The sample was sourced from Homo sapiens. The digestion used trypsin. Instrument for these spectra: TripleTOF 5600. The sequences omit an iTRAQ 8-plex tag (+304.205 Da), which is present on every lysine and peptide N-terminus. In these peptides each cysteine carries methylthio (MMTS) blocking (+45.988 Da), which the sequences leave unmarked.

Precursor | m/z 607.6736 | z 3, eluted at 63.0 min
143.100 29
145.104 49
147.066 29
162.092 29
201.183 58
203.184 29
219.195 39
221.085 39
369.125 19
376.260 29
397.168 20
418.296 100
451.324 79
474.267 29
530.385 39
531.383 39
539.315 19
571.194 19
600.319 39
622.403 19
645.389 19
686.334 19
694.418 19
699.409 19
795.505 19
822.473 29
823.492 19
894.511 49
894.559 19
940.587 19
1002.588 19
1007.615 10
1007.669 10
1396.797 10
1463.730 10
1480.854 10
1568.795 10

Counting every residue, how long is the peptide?
Residues: 10.

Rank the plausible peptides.
LLYEALVDCK
Assignment confidence: 0.99
Other contenders: none in contention

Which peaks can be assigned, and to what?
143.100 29 ?
145.104 49 ?
147.066 29 ?
162.092 29 ?
201.183 58 ?
203.184 29 ?
219.195 39 ?
221.085 39 ?
369.125 19 ?
376.260 29 ?
397.168 20 ?
418.296 100 b(1)
451.324 79 y(1)
474.267 29 ?
530.385 39 ?
531.383 39 b(2)
539.315 19 ?
571.194 19 ?
600.319 39 y(2)
622.403 19 ?
645.389 19 ?
686.334 19 ?
694.418 19 ?
699.409 19 ?
795.505 19 ?
822.473 29 ?
823.492 19 b(4)
894.511 49 ?
894.559 19 ?
940.587 19 ?
1002.588 19 ?
1007.615 10 b(6)
1007.669 10 ?
1396.797 10 ?
1463.730 10 ?
1480.854 10 ?
1568.795 10 ?

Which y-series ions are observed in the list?
y1 and y2.

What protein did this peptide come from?
Eukaryotic translation initiation factor 3 subunit M (EIF3M, Q7L2H7), residues 167 to 176.